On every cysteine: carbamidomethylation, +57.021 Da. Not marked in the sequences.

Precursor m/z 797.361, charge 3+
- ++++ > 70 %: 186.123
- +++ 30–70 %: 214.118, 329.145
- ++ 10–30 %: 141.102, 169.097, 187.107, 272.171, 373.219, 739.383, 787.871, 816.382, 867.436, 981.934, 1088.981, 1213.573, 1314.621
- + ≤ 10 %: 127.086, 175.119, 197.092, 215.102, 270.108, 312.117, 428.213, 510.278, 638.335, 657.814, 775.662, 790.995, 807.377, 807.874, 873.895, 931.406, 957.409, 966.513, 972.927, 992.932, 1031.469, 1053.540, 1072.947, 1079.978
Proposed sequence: NVDVTDDGPYTCSVQTQHTPR
Assignment confidence: 0.99
Theoretical neutral mass: 2389.0605 Da
Share of listed intensity explained: 91%
Bonds covered: 18 of 20
Neutral mass: 2389.061 Da
Peak identities:
169.097,internal SV-H2O
175.119,y1+
186.123,a2+
187.107,internal SV
197.092,b2-NH3+
214.118,b2+
215.102,internal VD
270.108,internal DGP
272.171,y2+
312.117,b3-NH3+
329.145,b3+
373.219,y3+
428.213,b4+
510.278,y4+
638.335,y5+
657.814,y11++
739.383,y6+
787.871,y13++
807.377,y14-H2O++
807.874,y14-NH3++
816.382,y14++
867.436,y7+
873.895,y15++
931.406,y16++
966.513,y8+
972.927,y17-H2O++
981.934,y17++
1031.469,y18++
1053.540,y9+
1079.978,y19-H2O++
1088.981,y19++
1213.573,y10+
1314.621,y11+

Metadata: Sample source (organism): Homo sapiens. Sample conditions: material: urine; clinical group: healthy; extract: protein fraction (ultrafiltration retentate, digested); fraction: fraction 6; method: LC-MS/MS, Q Exactive. The method of fragmentation was HCD.